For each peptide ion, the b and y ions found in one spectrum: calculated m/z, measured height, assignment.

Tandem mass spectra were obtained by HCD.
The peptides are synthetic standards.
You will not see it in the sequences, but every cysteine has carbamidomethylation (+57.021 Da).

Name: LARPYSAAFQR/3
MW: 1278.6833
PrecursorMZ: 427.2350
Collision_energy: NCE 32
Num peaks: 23
175.119 34 y1
185.128 4 b2
225.627 8 y3 2+
261.145 2 y4 2+
301.176 1 b5 2+
303.178 39 y2
341.230 19 b3
344.692 3 b6 2+
380.211 4 b7 2+
438.282 2 b4
450.246 79 y3
470.238 2 y8 2+
521.283 100 y4
548.288 19 y9 2+
583.807 77 y10 2+
592.320 39 y5
601.346 24 b5
679.352 19 y6
688.378 30 b6
759.415 25 b7
830.452 5 b8
842.416 2 y7
939.468 14 y8

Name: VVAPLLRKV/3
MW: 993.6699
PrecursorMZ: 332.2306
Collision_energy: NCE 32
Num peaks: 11
118.086 1 y1
199.144 9 b2
246.181 5 y2
314.729 5 y5 2+
363.255 78 y6 2+
398.774 8 y7 2+
402.282 10 y3
515.366 73 y4
628.450 100 y5
725.503 59 y6
796.540 6 y7

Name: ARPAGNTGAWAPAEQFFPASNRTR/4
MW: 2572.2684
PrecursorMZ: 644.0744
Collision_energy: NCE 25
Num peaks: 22
334.677 1 b7 2+
363.188 4 b8 2+
398.707 5 b9 2+
491.746 13 b10 2+
507.592 31 y13 3+
527.265 21 b11 2+
531.271 6 y14 3+
548.288 1 y9 2+
567.300 2 b6
593.297 1 y15 3+
612.318 3 y10 2+
668.347 2 b7
676.839 4 y11 2+
712.357 4 y12 2+
725.369 5 b8
760.884 100 y13 2+
796.406 41 b9
889.442 15 y15 2+
924.961 3 y16 2+
953.471 2 y17 2+
982.485 4 b10
1053.522 6 b11

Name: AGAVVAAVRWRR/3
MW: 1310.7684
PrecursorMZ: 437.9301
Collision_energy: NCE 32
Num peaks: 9
129.066 20 b2
175.119 84 y1
200.103 25 b3
422.257 6 y6 2+
457.775 33 y7 2+
507.309 100 y8 2+
556.844 42 y9 2+
592.362 29 y10 2+
620.873 64 y11 2+

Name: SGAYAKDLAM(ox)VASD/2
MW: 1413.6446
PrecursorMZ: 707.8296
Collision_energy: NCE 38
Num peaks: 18
134.045 27 y1
145.061 45 b2
216.098 66 b3
221.077 94 y2
292.114 10 y3
347.164 2 b7 2+
379.161 22 b4
403.706 6 b8 2+
439.224 19 b9 2+
450.198 25 b5
512.742 17 b10 2+
578.293 11 b6
693.320 33 b7
806.404 33 b8
877.441 100 b9
965.461 3 y9
1024.477 44 b10
1123.545 4 b11

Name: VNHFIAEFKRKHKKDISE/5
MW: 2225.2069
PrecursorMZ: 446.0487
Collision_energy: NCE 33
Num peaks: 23
148.060 100 y1
176.092 2 b3 2+
214.119 2 b2
351.178 26 b3
360.200 2 y6 2+
423.586 6 y10 3+
428.730 3 y7 2+
472.609 9 y11 3+
492.777 1 y8 2+
498.246 11 b4
515.623 2 y12 3+
539.302 14 y13 3+
570.828 4 y9 2+
576.997 10 y14 3+
611.330 9 b5
626.019 12 y15 3+
627.020 3 b15 3+
634.875 21 y10 2+
708.410 12 y11 2+
719.393 3 y6
772.931 6 y12 2+
808.449 16 y13 2+
864.991 9 y14 2+

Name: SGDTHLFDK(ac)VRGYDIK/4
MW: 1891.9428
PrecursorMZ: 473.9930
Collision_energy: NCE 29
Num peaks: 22
145.061 19 b2
147.113 38 y1
249.601 2 b5 2+
260.088 3 b3
260.197 100 y2
498.194 6 b5
510.795 7 y8 2+
511.612 12 y12 3+
545.295 16 y13 3+
568.309 7 y9 2+
583.637 15 y14 3+
595.309 2 y5
602.644 38 y15 3+
611.278 4 b6
641.843 27 y10 2+
649.828 1 b11 2+
678.339 1 b12 2+
698.385 23 y11 2+
759.870 2 b13 2+
766.915 5 y12 2+
817.384 6 b14 2+
873.374 2 b8

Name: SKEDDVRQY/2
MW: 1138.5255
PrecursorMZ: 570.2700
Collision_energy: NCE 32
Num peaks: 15
182.081 2 y1
216.134 26 b2
310.140 2 y2
345.177 10 b3
460.204 4 b4
466.241 9 y3
479.733 3 b8 2+
526.754 15 y8 2+
565.309 34 y4
575.231 6 b5
674.299 1 b6
680.336 16 y5
795.363 35 y6
830.400 2 b7
924.406 100 y7